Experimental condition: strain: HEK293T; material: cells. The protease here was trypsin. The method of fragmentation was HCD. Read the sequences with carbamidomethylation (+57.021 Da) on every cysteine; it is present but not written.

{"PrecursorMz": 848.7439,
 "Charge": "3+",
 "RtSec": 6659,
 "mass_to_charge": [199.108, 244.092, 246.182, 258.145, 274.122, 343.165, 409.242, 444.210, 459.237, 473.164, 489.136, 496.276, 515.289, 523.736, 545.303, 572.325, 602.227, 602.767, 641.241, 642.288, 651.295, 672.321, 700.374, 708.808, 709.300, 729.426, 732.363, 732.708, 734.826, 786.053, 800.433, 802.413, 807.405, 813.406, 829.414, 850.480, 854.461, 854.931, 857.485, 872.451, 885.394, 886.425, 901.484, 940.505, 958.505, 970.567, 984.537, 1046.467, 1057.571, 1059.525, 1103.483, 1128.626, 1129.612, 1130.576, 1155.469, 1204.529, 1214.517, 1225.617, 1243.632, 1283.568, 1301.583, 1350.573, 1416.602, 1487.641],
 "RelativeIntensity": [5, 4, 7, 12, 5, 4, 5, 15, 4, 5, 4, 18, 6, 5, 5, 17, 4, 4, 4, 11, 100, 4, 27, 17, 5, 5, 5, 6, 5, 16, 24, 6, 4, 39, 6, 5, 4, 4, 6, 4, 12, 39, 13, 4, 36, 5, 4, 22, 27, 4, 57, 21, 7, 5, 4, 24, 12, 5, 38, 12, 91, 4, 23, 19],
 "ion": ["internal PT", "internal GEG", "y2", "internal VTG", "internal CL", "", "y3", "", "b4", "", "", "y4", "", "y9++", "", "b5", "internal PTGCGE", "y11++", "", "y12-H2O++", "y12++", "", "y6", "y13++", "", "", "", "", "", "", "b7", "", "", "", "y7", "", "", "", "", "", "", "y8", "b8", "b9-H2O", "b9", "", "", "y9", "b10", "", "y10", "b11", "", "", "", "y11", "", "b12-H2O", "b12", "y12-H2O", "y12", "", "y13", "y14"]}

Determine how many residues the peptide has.
Number of residues: 24.

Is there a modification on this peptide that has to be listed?
No, none.

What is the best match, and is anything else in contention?
GKCLLEVTGVADPTGCGEGFSYVK
How sure: high
Other candidates: none close